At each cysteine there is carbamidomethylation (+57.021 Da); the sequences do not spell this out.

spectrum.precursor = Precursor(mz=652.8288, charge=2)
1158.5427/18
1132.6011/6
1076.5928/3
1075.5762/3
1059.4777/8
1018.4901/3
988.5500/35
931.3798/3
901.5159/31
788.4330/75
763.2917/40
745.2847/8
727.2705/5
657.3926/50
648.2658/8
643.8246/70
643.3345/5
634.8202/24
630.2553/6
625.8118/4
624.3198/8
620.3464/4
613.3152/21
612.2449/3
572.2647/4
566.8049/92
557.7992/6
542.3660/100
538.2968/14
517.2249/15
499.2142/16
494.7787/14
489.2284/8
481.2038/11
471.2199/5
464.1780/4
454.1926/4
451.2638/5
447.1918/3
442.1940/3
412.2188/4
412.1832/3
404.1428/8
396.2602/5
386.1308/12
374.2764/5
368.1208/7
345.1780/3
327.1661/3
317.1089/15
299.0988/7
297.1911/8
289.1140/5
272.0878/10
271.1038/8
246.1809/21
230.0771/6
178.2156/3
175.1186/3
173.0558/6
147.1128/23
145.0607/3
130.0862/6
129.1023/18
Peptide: GDGSSLMDPAKVK [very high]
Modified residues: none | Chemical formula: C54H93N15O20S | Monoisotopic mass: 1303.6442 Da | Precursor error: -0.9 ppm | Matched intensity: 85% | Bonds covered: 11 of 12
Peaks accounted for: y5 (542.3660), y11^2 (566.8049), y7 (788.4330), prec-H2O^2 (643.8246), y6 (657.3926), b8 (763.2917), y9 (988.5500), y8 (901.5159), y1 (147.1128), y2 (246.1809), b12 (1158.5427), y1-H2O (129.1023), b6-H2O (499.2142), b6 (517.2249), b4 (317.1089), y10^2 (538.2968), y9^2 (494.7787), b5-H2O (386.1308), b8-H2O (745.2847), y12^2 (624.3198), b7 (648.2658), b11 (1059.4777), internal PAK (297.1911), a6 (489.2284), b5 (404.1428), b4-H2O (299.0988), b2 (173.0558), b3 (230.0771), b7-H2O (630.2553), y11 (1132.6011), y1-NH3 (130.0862), y11-H2O^2 (557.7992), y8^2 (451.2638), a4 (289.1140), y3 (374.2764), internal PAKV (396.2602), internal DPAK (412.2188), y10 (1075.5762), a2 (145.0607), internal SLMD (447.1918), internal GSSL (345.1780), b10 (931.3798)

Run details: Sample conditions: run type: standard. Fragmented using HCD. Origin: chemical peptide synthesis.